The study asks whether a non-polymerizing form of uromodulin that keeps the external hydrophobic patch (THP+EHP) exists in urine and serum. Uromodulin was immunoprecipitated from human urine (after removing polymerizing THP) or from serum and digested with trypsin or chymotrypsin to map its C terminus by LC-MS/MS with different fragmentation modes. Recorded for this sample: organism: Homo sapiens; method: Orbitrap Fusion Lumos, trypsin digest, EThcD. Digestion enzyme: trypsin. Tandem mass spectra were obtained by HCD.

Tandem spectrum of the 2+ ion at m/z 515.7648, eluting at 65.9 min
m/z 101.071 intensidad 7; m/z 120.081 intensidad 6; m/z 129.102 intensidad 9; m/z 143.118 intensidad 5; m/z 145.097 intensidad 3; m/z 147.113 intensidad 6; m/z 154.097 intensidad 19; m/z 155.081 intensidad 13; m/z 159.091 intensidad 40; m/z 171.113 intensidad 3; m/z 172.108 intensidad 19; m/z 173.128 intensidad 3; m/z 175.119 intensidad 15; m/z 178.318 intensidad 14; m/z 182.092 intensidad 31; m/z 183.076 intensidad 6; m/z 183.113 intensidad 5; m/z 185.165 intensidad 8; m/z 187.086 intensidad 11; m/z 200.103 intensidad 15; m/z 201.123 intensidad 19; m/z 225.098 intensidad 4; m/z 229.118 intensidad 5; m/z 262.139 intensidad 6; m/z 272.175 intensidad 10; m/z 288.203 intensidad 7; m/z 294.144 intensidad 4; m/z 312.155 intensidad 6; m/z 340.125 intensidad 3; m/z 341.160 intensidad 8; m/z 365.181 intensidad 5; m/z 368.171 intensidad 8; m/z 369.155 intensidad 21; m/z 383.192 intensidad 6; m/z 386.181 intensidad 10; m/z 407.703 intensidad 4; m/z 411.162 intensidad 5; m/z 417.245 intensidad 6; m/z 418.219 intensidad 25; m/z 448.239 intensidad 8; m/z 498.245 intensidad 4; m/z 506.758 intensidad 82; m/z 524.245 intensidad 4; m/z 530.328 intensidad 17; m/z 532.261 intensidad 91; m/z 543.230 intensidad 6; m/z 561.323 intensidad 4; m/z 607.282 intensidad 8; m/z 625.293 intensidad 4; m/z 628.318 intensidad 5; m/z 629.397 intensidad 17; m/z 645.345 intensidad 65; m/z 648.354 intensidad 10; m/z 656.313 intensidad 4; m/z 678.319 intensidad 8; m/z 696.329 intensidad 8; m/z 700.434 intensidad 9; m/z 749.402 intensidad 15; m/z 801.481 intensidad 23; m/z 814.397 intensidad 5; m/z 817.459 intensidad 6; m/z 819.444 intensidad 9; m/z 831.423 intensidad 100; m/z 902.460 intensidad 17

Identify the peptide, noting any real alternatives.
QAWINGWR (99%)

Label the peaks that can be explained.
101.07 a(1); 159.09 Imm-W; 172.11 a(2); 175.12 y(1); 182.09 b(2)-H2O; 183.08 b(2)-NH3; 200.10 b(2); 368.17 b(3)-H2O; 369.16 b(3)-NH3; 386.18 b(3); 407.70 y(6)-NH3²⁺; 418.22 y(3); 506.76 parent-H2O²⁺; 532.26 y(4); 628.32 y(5)-NH3; 645.35 y(5); 814.40 y(6)-NH3; 831.42 y(6); 902.46 y(7)